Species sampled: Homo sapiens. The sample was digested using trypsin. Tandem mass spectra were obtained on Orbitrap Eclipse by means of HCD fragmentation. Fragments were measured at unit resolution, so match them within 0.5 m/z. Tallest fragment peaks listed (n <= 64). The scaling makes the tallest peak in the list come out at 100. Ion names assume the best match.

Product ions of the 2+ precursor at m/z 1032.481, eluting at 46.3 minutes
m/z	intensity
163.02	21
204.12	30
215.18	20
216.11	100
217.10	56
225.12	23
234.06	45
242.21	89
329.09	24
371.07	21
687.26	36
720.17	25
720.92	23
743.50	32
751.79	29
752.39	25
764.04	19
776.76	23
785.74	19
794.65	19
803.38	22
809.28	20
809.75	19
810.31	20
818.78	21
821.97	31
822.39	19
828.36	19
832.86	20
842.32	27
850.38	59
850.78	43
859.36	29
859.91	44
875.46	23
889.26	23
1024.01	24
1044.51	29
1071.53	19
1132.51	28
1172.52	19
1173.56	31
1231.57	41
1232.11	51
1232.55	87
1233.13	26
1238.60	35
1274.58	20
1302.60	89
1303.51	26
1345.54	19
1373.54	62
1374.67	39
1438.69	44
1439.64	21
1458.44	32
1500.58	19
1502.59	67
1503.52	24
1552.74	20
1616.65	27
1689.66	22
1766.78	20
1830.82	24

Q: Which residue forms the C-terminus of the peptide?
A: S (serine).

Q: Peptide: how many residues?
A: Number of residues: 17.

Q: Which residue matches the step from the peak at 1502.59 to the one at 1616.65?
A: The difference is 114.06, which corresponds to asparagine (N), residue mass 114.04.

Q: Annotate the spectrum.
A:
* 216.11 = y2-H2O or y4-NH3^2+
* 225.12 = b2-NH3
* 234.06 = y2
* 242.21 = b2
* 329.09 = y3-H2O
* 371.07 = b3
* 687.26 = b11^2+
* 751.79 = b12^2+
* 859.36 = b14^2+
* 1044.51 = b8
* 1173.56 = b9
* 1274.58 = a10
* 1302.60 = b10
* 1303.51 = b10 13C
* 1373.54 = b11
* 1374.67 = b11 13C
* 1502.59 = b12
* 1503.52 = b12 13C
* 1616.65 = b13
* 1830.82 = b15

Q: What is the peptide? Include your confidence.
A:
#1 LQEEM(ox)LQREEAENTLQS, 99%

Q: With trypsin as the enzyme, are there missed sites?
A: The chain stayed uncut after R8, which makes 1.

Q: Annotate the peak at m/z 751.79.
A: What appears at m/z 751.79 is b12^2+, namely the first 12 residues (LQEEMLQREEAE), charge 2+.

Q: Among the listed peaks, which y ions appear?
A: y2.

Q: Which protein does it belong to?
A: Vimentin (VIM, P08670), residues 189 to 205.